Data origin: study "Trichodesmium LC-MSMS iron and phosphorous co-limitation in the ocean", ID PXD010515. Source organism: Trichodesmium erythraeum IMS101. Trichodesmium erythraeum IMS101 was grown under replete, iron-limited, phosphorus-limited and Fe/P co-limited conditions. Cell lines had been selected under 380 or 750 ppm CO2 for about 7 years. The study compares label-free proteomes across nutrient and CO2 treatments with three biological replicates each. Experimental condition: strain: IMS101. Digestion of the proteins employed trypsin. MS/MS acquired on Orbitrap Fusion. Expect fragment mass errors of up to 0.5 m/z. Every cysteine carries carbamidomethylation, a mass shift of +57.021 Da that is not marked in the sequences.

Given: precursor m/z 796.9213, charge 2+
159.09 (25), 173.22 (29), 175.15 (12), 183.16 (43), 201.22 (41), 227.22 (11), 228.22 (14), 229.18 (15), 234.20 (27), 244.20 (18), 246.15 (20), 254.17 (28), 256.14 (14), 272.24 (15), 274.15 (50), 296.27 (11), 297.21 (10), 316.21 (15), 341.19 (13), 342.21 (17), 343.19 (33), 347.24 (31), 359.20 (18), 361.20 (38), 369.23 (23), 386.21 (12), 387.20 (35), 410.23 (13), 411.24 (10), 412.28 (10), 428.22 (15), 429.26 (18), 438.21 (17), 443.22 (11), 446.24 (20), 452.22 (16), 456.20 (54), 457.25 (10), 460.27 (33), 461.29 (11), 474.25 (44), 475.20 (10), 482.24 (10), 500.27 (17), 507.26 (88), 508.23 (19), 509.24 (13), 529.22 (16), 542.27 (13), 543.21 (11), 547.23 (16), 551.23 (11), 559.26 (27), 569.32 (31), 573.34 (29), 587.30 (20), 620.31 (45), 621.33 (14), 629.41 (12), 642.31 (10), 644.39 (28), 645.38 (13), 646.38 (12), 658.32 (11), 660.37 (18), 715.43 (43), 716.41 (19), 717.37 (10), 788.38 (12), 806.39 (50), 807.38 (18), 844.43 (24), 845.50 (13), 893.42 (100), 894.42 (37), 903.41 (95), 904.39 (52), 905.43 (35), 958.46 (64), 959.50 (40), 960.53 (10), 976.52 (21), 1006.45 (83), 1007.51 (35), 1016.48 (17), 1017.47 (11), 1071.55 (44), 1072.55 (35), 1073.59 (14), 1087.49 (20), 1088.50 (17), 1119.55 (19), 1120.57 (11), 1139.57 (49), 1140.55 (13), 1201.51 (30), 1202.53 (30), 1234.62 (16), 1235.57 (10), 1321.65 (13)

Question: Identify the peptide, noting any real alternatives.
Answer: ISASDILSWICLSK
ID confidence: 0.99

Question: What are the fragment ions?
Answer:
ion	m/z
W immonium	159.09
b2-H2O	183.16
b2	201.22
y2	234.20
a3	244.20
b3-H2O	254.17
b3	272.24
b4-H2O	341.19
y3	347.24
b4	359.20
a5	446.24
b5-H2O	456.20
b5-H2O+i	457.25
b5	474.25
b5+i	475.20
y4	507.26
y4+i	508.23
a6	559.26
b6-H2O	569.32
b6	587.30
y5	620.31
y5+i	621.33
y6	806.39
y6+i	807.38
y7	893.42
y7+i	894.42
y8	1006.45
y8+i	1007.51
y9	1119.55
y9+i	1120.57
y10	1234.62
y10+i	1235.57
y11	1321.65

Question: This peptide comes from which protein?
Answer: Protein Thf1 (thf1, Q116P5), residues 105 to 118.

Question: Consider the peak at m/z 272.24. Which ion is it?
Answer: At m/z 272.24 the ion is b3, which denotes the first 3 residues (ISA), charge 1+.

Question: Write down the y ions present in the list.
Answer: y2, y3, y4, y5, y6, y7, y8, y9, y10 and y11.

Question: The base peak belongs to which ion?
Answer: Assignment for m/z 893.42: y7, i.e. the last 7 residues (SWICLSK), charge 1+.